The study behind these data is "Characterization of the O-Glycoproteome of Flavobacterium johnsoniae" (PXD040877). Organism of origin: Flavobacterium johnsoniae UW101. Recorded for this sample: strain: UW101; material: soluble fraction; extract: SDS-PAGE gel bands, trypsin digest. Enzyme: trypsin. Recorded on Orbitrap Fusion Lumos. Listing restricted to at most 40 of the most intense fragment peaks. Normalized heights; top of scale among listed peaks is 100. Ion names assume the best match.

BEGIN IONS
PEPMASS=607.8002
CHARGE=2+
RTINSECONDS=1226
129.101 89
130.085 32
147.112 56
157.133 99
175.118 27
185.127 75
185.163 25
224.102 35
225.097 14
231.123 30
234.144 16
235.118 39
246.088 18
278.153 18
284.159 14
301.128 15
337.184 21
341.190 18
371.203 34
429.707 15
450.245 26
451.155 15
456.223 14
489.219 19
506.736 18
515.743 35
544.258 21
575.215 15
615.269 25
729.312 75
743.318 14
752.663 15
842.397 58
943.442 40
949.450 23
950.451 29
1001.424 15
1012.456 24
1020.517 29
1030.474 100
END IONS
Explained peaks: 147.11 is y(1), 234.14 is y(2), 371.20 is y(3), 615.27 is y(5), 729.31 is y(6), 842.40 is y(7), 943.44 is y(8), 1030.47 is y(9), 515.74 is y(9)^2+, 185.13 is b(2), 129.10 is y(1)-H2O, 130.09 is y(1)-NH3, 1012.46 is y(9)-H2O, 506.74 is y(9)-H2O^2+, 157.13 is a(2), 225.10 is internal HS
ID: ALSTLNEDHSK - 0.99
Molecular formula: C50H83N15O20 | Monoisotopic mass: 1213.5939 Da | Precursor error: -6.6 ppm | Intensity explained: 61% | Bonds covered: 8 of 10 | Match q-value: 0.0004 | Protein: Beta-ketoacyl-ACP synthase II (Fjoh_4313, A5FBV0) | Location: 393-403 | Species: Flavobacterium johnsoniae | Precursor neutral mass: 1213.586 Da | Residues the ladder does not order: A1-L2, E7-D8